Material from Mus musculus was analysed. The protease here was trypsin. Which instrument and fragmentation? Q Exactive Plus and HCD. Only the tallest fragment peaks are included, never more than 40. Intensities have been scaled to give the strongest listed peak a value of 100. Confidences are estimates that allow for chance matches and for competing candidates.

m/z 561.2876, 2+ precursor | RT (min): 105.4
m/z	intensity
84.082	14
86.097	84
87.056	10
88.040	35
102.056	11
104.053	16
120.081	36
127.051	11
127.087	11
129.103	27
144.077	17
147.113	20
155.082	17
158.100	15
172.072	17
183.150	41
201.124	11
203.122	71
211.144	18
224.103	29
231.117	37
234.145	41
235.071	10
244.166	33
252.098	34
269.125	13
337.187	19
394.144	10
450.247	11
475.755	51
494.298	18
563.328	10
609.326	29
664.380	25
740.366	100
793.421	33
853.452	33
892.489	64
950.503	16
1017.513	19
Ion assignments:
84.08  imm. K-NH3
86.10  imm. L/I
87.06  a1
88.04  imm. D
104.05  imm. M
120.08  imm. F
127.09  int GP-CO
129.10  y1-H2O
144.08  a2
147.11  y1
155.08  int GP
172.07  b2
183.15  int PI-CO
201.12  int IS
211.14  int PI
234.15  y2
252.10  b3-NH3
269.13  b3
394.14  int MDF
475.76  y8 2+
494.30  y4
609.33  y5
740.37  y6
853.45  y7
950.50  y8
Best candidate: NGPIMDFISK
P(correct): 99%
Runners-up: none found
Modified residues: none | Calculated mass: 1120.5587 Da | Precursor mass error: +1.8 ppm | Matched intensity: 64% | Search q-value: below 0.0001 | From protein: HORMA domain-containing protein 1 (Hormad1, Q9D5T7) | Position in protein: 125-134 | Protein's organism: Mus musculus
Probable co-eluting peptide: MVVETLFQR (2+), giving b2 231.12, y3 450.25, y4 563.33, y5 664.38, y6 793.42, y7 892.49